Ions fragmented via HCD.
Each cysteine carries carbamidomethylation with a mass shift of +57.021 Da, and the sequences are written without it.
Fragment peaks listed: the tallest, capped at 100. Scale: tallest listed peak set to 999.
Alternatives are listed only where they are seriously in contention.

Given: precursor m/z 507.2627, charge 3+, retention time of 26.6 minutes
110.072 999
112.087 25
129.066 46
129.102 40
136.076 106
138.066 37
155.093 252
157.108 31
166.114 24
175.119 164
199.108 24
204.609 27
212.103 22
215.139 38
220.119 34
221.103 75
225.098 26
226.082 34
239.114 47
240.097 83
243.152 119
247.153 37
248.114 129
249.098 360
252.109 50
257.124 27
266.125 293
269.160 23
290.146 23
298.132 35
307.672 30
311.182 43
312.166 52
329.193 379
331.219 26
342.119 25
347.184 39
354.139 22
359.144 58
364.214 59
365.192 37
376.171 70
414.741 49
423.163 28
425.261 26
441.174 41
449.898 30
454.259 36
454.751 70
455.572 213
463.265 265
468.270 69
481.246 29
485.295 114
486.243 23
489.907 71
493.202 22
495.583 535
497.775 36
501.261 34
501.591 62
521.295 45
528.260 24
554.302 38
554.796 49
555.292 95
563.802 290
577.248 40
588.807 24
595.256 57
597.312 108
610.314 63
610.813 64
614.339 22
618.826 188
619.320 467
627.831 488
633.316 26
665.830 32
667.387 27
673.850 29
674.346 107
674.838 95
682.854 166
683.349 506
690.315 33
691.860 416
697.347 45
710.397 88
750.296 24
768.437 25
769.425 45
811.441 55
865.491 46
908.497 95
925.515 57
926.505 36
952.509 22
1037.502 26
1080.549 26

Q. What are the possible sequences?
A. HQQNSPTLERPGR
How sure: confident, 99%

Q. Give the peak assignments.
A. imm(H) = 110.072, imm(R-17) = 112.087, y1-18 = 157.108, y1 = 175.119, int PT = 199.108, int TL = 215.139, y4^2 = 243.152, b2-18 = 248.114, b2-17 = 249.098, int QQ = 257.124, b2 = 266.125, b5^2 = 298.132, y5^2 = 307.672, y3-18 = 311.182, y3-17 = 312.166, y3 = 329.193, y6^2 = 364.214, b3-18 = 376.171, y7^2 = 414.741, y8-18^2 = 454.259, y8-17^2 = 454.751, y8^2 = 463.265, y4-17 = 468.270, y4 = 485.295, y9-18^2 = 497.775, p-18^3 = 501.261, p-17^3 = 501.591, y10-18^2 = 554.796, y10-17^2 = 555.292, y10^2 = 563.802, b5-18 = 577.248, b5 = 595.256, y5-17 = 597.312, y5 = 614.339, y11-18^2 = 618.826, y11-17^2 = 619.320, y11^2 = 627.831, y12-18^2 = 682.854, y12-17^2 = 683.349, y12^2 = 691.860, y6-17 = 710.397, y7-17 = 811.441, y8-17 = 908.497, y8 = 925.515

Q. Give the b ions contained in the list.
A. b2 and b5.

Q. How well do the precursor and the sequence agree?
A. Calc. m/z 507.2623, error +0.7 ppm.